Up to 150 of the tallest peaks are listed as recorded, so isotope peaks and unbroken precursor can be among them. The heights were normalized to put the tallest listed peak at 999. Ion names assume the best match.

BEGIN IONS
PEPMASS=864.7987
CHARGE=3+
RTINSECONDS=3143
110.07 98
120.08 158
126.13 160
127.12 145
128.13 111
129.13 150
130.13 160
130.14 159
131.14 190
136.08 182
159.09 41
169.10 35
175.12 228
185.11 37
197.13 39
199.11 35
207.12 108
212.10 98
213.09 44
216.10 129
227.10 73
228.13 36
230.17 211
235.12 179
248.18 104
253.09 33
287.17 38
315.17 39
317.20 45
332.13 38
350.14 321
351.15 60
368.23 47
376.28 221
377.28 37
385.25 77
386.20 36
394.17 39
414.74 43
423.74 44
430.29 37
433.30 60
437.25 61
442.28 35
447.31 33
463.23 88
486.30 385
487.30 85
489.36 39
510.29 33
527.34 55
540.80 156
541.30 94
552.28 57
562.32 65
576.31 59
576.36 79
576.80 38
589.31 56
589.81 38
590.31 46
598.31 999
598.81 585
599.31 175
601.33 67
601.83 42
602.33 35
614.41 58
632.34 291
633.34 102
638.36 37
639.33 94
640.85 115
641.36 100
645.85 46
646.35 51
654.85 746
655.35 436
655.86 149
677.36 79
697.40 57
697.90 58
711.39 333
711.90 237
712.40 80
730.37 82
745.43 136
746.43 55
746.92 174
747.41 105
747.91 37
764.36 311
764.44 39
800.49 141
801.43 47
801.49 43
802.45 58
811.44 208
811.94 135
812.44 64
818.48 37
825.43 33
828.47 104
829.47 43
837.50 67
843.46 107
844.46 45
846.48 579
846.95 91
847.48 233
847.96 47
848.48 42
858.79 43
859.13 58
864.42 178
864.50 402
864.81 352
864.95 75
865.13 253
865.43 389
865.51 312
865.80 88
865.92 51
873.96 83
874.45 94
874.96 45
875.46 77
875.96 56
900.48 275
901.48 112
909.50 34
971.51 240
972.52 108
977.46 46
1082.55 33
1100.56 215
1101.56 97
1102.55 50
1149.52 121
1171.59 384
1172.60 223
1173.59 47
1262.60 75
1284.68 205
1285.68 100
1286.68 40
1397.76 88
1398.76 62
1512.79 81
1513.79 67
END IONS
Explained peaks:
m/z 110.07: imm H
m/z 126.13: reporter ion
m/z 127.12: reporter ion
m/z 128.13: reporter ion
m/z 129.13: reporter ion
m/z 130.13: reporter ion
m/z 130.14: reporter ion
m/z 131.14: reporter ion
m/z 175.12: y1
m/z 199.11: int TP
m/z 207.12: int PH-CO
m/z 230.17: cleaved tag
m/z 235.12: int PH
m/z 253.09: int HD
m/z 317.20: b1
m/z 350.14: int PHD
m/z 351.15: int PHD iso1
m/z 368.23: y3-NH3
m/z 385.25: y3
m/z 430.29: b2
m/z 463.23: int PHDL
m/z 486.30: y4
m/z 487.30: y4 iso1
m/z 540.80: b8++
m/z 541.30: b8++ iso1
m/z 576.31: int PHDLL
m/z 589.31: b9-H2O++
m/z 589.81: b9-H2O++ iso1
m/z 590.31: b9-H2O++ iso2
m/z 598.31: b9++
m/z 598.81: b9++ iso1
m/z 599.31: b9++ iso2
m/z 601.33: y5
m/z 602.33: y5 iso1
m/z 632.34: b4
m/z 633.34: b4 iso1
m/z 645.85: b10-H2O++
m/z 646.35: b10-H2O++ iso1
m/z 654.85: b10++
m/z 655.35: b10++ iso1
m/z 655.86: b10++ iso2
m/z 711.39: b11++
m/z 711.90: b11++ iso1
m/z 712.40: b11++ iso2
m/z 730.37: y6
m/z 745.43: b5
m/z 746.43: b5 iso1
m/z 746.92: b12++
m/z 747.41: b12++ iso1
m/z 747.91: b12++ iso2
m/z 811.44: b13++
m/z 811.94: b13++ iso1
m/z 812.44: b13++ iso2
m/z 818.48: a6
m/z 825.43: y15++
m/z 828.47: b6-H2O
m/z 829.47: b6-H2O iso1
m/z 843.46: y7
m/z 844.46: y7 iso1
m/z 846.48: b6
m/z 846.95: b14++
m/z 847.48: b6 iso1
m/z 848.48: b6 iso2
m/z 858.79: p-H2O+++
m/z 859.13: p-H2O+++ iso1
m/z 873.96: y16++
m/z 900.48: y8
m/z 901.48: y8 iso1
m/z 971.51: y9
m/z 972.52: y9 iso1
m/z 1082.55: y10-H2O
m/z 1100.56: y10
m/z 1101.56: y10 iso1
m/z 1102.55: y10 iso2
m/z 1171.59: y11
m/z 1172.60: y11 iso1
m/z 1173.59: y11 iso2
m/z 1284.68: y12
m/z 1285.68: y12 iso1
m/z 1286.68: y12 iso2
m/z 1397.76: y13
m/z 1398.76: y13 iso1
m/z 1512.79: y14
m/z 1513.79: y14 iso1
Shortlist:
1. (+229.16)-SISDLTPHDLLAEAGIEDTPLR - near certain
Modifications: a TMT 6/10/11-plex tag on the N-terminus
Molecular formula: C110[13C]4H187N28[15N]O39
Calculated monoisotopic mass: 2591.3646 Da
Precursor mass error: +3.7 ppm
Matched intensity: 68%
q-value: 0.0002
Taxon: Oceanidesulfovibrio marinus
Observed mass: 2591.374 Da

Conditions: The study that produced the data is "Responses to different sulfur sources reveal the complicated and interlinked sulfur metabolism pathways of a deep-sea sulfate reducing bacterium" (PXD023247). The sample material stems from Oceanidesulfovibrio marinus. Sample details: run type: fraction series; strain: CS1; material: cells. Cleaved with trypsin. Precursors were fragmented using HCD; instrument: Q Exactive Plus.